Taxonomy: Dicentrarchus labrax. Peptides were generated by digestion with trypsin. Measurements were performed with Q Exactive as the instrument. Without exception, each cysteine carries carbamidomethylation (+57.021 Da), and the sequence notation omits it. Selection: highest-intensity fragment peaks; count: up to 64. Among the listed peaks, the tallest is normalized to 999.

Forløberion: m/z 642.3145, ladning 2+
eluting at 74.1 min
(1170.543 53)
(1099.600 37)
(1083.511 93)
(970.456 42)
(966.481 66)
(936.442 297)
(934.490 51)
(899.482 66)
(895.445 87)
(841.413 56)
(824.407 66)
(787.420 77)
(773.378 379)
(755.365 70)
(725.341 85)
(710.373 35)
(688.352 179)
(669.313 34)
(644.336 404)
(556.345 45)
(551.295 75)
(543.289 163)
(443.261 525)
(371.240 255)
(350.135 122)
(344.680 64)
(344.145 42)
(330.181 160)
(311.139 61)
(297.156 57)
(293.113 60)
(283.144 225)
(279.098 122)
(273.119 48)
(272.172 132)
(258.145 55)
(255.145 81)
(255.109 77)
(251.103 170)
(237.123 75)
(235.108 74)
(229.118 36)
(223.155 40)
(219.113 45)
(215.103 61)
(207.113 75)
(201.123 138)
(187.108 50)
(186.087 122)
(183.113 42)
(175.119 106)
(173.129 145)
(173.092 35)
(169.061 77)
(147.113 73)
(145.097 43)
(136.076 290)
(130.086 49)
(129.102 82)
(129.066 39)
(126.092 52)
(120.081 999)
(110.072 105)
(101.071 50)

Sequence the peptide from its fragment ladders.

Given a precursor m/z of 642.3145 and a charge of 2+, the neutral mass equals 1282.614 Da.

y series, read from the C-terminus, beginning at water plus a proton (19.018):
y1 175.119: +156.101 = R
y2 272.172: +97.053 = P
y3 371.240: +99.068 = V
y5 543.289: +172.049 = maybe D + G; order not shown
y6 644.336: +101.047 = T
y7 773.378: +129.042 = E
y8 936.442: +163.064 = Y
y9 1083.511: +147.069 = F
y10 1170.543: +87.032 = S
End of the y ladder to MH+: 113.08 = L/I

These steps get as far as LSFYET[172.049]VPR, leaving the gaps open. L is written for L/I.

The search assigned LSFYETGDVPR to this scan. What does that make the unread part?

GD weighs 172.048, for the gap of 172.049.
The peptide's calculated mass is 1282.619 Da.

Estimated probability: 99%
Fragment annotation:
m/z 120.081: imm. F
m/z 136.076: imm. Y
m/z 173.129: a2
m/z 175.119: y1
m/z 183.113: b2-18
m/z 187.108: internal-DV-28
m/z 201.123: b2
m/z 207.113: internal-SF-28
m/z 215.103: internal-DV
m/z 235.108: internal-SF
m/z 255.145: y2-17
m/z 272.172: y2
m/z 283.144: internal-FY-28
m/z 293.113: internal-YE
m/z 311.139: internal-FY
m/z 330.181: b3-18
m/z 371.240: y3
m/z 543.289: y5
m/z 644.336: y6
m/z 755.365: y7-18
m/z 773.378: y7
m/z 936.442: y8
m/z 1083.511: y9
m/z 1170.543: y10